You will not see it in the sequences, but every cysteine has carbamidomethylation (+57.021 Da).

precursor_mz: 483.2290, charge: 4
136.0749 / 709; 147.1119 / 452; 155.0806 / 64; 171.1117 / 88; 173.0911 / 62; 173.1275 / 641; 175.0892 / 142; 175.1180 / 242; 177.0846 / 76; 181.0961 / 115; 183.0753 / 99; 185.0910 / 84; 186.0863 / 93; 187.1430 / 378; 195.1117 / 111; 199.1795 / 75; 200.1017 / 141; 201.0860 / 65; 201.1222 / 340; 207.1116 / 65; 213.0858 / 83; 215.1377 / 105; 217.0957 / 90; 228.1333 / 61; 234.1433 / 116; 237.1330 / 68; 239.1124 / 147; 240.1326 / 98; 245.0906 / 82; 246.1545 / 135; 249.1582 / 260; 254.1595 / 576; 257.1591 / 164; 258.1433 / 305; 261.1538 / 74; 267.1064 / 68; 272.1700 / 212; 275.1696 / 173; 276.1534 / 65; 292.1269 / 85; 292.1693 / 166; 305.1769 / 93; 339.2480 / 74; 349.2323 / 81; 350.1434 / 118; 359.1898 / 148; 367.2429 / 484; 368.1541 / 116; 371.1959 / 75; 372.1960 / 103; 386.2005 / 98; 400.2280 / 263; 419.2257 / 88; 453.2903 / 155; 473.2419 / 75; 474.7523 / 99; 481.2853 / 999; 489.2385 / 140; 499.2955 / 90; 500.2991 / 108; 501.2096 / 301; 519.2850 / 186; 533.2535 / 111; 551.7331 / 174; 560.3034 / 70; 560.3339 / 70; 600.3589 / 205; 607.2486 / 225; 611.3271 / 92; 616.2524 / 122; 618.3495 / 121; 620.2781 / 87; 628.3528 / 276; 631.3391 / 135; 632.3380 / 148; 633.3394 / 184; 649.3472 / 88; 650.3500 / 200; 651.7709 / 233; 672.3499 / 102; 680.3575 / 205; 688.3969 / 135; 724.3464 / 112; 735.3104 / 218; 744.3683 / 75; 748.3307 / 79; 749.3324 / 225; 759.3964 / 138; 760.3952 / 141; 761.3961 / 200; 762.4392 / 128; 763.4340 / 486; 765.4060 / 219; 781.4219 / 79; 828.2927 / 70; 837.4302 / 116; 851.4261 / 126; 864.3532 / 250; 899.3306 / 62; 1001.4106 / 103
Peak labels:
| m/z | ion |
|---|---|
| 481.2853 | b4 |
| 254.1595 | b2 |
| 367.2429 | b3 |
| 147.1119 | y1 |
| 258.1433 | y2-NH3 |
| 501.2096 | y8²⁺ |
| 628.3528 | b5 |
| 864.3532 | y7 |
| 175.1180 | b3-H2O²⁺ |
| 651.7709 | y11²⁺ |
| 607.2486 | y10-H2O²⁺ |
| 735.3104 | y6 |
| 600.3589 | a5 |
| 551.7331 | y9²⁺ |
| 275.1696 | y2 |
| 257.1591 | y2-H2O |
| 453.2903 | a4 |
| 616.2524 | y10²⁺ |
| 350.1434 | internal ETH-H2O |
| 368.1541 | internal ETH |
| 533.2535 | y4 |
| 1001.4106 | y8 |
| 386.2005 | y3-H2O |
| 611.3271 | b5-NH3 |
| 349.2323 | b3-H2O |
| 339.2480 | a3 |
| 237.1330 | b2-NH3 |
Suggested sequence: RPLNFAETHESDEEQK
Match probability: 99%
Mods: none
Monoisotopic mass: 1928.8864 Da
Error: +0.2 ppm
Bonds covered: 12 of 15
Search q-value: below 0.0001
Residues whose order the peaks leave open: R1-P2, S11-D12

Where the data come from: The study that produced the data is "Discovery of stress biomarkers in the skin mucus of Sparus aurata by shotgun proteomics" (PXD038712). Source organism: Sparus aurata. Proteolysis was carried out with trypsin. Spectra were acquired on Q Exactive.